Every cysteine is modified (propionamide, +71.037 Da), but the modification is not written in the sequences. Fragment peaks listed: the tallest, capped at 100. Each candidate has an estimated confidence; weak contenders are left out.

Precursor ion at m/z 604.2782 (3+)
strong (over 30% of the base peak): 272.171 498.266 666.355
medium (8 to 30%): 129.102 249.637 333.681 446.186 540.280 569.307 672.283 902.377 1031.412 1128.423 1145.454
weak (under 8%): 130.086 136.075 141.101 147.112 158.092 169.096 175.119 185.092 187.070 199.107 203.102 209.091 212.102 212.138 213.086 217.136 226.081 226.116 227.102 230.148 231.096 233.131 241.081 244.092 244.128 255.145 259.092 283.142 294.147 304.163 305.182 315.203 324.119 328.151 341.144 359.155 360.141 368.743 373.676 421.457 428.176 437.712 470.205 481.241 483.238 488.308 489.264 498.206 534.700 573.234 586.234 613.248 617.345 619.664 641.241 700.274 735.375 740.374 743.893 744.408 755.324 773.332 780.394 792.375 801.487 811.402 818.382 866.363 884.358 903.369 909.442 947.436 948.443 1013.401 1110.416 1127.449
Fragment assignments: 141.101: int PA-CO, 158.092: y1-NH3+, 169.096: int PA, 175.119: y1+, 185.092: int SP, 203.102: int ET-CO, 212.102: int NP, 213.086: int ET-H2O, 226.081: int EN-H2O, 226.116: b2-H2O+, 227.102: b2-NH3+, 231.096: int ET, 241.081: int EE-H2O, 244.092: int EN, 244.128: b2+, 249.637: y4++, 255.145: y2-NH3+, 259.092: int EE, 272.171: y2+, 283.142: int NPA, 328.151: int PET, 333.681: y6++, 341.144: b3-H2O+, 359.155: b3+, 360.141: int ETE, 428.176: b4-H2O+, 446.186: b4+, 481.241: y4-NH3+, 498.266: y4+, 569.307: y5+, 573.234: b10++, 586.234: int PETEE, 613.248: b11-NH3++, 666.355: y6+, 672.283: b6+, 700.274: int PETEEN, 755.324: b7-H2O+, 773.332: b7+, 780.394: y7+, 884.358: b8-H2O+, 902.377: b8+, 909.442: y8+, 1013.401: b9-H2O+, 1031.412: b9+, 1127.449: b10-H2O+, 1128.423: b10-NH3+, 1145.454: b10+
Shortlist:
* DKDSPETEENPAPEPR (highly likely)
Mods: none; Precursor mass error: +6.1 ppm; Share of listed intensity explained: 81%; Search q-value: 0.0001; Protein match: Hepatic and glial cell adhesion molecule (HEPACAM, Q14CZ8); Neutral mass: 1809.813 Da; Order not fixed by the main ion series: D1-K2, P5-E6, P13-E14

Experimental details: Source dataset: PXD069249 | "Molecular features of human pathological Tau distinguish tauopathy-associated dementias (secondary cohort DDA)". Sample from Homo sapiens. Pathological Tau was isolated from post-mortem brain tissue of people with different tauopathies to find disease-specific molecular features. This subset compares progressive supranuclear palsy, corticobasal degeneration and Pick's disease in one brain region (Brodmann area 39). Sample conditions: material: brain tissue, Brodmann area 39; extract: sarkosyl-insoluble fraction; clinical group: progressive supranuclear palsy. Cleavage enzyme: trypsin. These are HCD spectra acquired on Q Exactive HF.